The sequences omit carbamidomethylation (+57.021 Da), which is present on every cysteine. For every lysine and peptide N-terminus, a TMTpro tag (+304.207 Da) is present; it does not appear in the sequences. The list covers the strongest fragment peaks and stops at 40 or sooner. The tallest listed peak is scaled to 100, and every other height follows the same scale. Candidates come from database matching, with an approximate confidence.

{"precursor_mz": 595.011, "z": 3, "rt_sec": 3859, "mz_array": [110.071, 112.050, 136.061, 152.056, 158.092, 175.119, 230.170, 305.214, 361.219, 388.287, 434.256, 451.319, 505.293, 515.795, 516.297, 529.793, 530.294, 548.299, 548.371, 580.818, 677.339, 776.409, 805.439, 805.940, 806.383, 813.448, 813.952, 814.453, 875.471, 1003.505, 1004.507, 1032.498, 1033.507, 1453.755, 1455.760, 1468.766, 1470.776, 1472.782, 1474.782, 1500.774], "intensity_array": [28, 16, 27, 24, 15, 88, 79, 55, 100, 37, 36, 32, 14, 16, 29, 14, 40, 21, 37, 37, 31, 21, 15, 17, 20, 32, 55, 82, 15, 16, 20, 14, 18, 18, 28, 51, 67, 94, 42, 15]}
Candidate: ENEVVKDSVR
Assignment confidence: high, 99%
Competing matches: nothing close
Molecular formula: C64[13C]14H133N17[15N]4O25; Matched intensity: 27%; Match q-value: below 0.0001; Source protein: Olfactomedin-like protein 2A (OLFML2A, Q68BL7); Organism: Homo sapiens; Precursor neutral mass: 1782.011 Da; Residues the ladder does not order: K6-D7, S8-V9
Peak identities: 158.09 y1-NH3+ | 175.12 y1+ | 305.21 intact tag | 361.22 y3+ | 434.26 b1+ | 548.30 b2+ | 677.34 b3+ | 776.41 b4+ | 875.47 b5+

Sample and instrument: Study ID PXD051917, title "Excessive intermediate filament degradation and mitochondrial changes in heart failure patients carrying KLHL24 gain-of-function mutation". Taxonomy: Homo sapiens. The sample was digested using trypsin. Spectra were recorded on Orbitrap Exploris 480 using HCD fragmentation.